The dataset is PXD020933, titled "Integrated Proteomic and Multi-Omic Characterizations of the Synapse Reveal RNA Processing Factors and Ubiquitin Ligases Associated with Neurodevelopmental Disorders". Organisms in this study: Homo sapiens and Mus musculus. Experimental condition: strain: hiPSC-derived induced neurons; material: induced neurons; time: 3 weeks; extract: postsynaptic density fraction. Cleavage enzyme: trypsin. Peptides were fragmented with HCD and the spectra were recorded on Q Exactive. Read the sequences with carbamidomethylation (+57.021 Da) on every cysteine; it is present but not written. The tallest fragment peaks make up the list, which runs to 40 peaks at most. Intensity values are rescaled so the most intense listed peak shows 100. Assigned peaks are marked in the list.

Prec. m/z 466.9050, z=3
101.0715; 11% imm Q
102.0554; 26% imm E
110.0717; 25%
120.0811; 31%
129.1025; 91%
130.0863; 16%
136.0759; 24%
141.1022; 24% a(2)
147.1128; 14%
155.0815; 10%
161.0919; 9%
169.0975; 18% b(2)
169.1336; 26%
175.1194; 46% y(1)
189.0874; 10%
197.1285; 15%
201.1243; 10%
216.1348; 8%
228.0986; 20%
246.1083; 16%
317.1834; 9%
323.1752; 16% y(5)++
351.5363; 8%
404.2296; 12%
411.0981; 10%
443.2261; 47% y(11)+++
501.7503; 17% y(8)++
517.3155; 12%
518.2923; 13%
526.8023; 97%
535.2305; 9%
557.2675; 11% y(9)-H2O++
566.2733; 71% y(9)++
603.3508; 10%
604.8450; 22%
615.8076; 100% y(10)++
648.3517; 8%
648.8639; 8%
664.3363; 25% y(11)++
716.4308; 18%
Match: APVEELDREGQR (almost certain)
Chemical formula: C57H95N19O22; Error: +2.3 ppm; Cleavages seen: 6 of 11; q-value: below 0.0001; Precursor neutral mass: 1397.693 Da